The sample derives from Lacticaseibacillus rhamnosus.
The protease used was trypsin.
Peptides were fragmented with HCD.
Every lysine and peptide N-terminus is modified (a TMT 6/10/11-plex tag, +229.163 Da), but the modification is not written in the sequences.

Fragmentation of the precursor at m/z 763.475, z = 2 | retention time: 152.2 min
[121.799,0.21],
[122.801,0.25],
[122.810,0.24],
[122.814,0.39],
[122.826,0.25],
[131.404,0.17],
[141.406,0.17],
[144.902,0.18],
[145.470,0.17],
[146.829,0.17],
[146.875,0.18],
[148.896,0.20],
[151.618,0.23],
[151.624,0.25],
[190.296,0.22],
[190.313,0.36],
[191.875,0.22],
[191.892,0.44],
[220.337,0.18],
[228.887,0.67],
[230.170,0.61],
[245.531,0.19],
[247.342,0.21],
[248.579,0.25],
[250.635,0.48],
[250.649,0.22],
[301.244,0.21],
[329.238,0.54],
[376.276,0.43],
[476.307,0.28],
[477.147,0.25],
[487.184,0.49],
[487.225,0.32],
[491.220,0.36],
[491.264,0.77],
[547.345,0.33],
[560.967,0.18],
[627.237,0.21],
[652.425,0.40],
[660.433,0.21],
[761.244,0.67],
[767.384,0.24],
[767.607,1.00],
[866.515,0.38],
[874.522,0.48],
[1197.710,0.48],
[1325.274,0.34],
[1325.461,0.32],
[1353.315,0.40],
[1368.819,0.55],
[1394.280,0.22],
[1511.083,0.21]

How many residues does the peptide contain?
A total of 9 residues.

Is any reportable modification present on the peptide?
Nope.

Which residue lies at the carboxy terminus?
Lysine, K.

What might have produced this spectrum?
VFAIVDYLK
Match probability: 99%

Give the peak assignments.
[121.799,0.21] n/a,
[122.801,0.25] n/a,
[122.810,0.24] n/a,
[122.814,0.39] n/a,
[122.826,0.25] n/a,
[131.404,0.17] n/a,
[141.406,0.17] n/a,
[144.902,0.18] n/a,
[145.470,0.17] n/a,
[146.829,0.17] n/a,
[146.875,0.18] n/a,
[148.896,0.20] n/a,
[151.618,0.23] n/a,
[151.624,0.25] n/a,
[190.296,0.22] n/a,
[190.313,0.36] n/a,
[191.875,0.22] n/a,
[191.892,0.44] n/a,
[220.337,0.18] n/a,
[228.887,0.67] n/a,
[230.170,0.61] intact tag,
[245.531,0.19] n/a,
[247.342,0.21] n/a,
[248.579,0.25] n/a,
[250.635,0.48] n/a,
[250.649,0.22] n/a,
[301.244,0.21] a1,
[329.238,0.54] b1,
[376.276,0.43] y1,
[476.307,0.28] b2,
[477.147,0.25] n/a,
[487.184,0.49] n/a,
[487.225,0.32] n/a,
[491.220,0.36] n/a,
[491.264,0.77] n/a,
[547.345,0.33] b3,
[560.967,0.18] n/a,
[627.237,0.21] n/a,
[652.425,0.40] y3,
[660.433,0.21] b4,
[761.244,0.67] n/a,
[767.384,0.24] n/a,
[767.607,1.00] n/a,
[866.515,0.38] y5,
[874.522,0.48] b6,
[1197.710,0.48] y8,
[1325.274,0.34] n/a,
[1325.461,0.32] n/a,
[1353.315,0.40] n/a,
[1368.819,0.55] n/a,
[1394.280,0.22] n/a,
[1511.083,0.21] n/a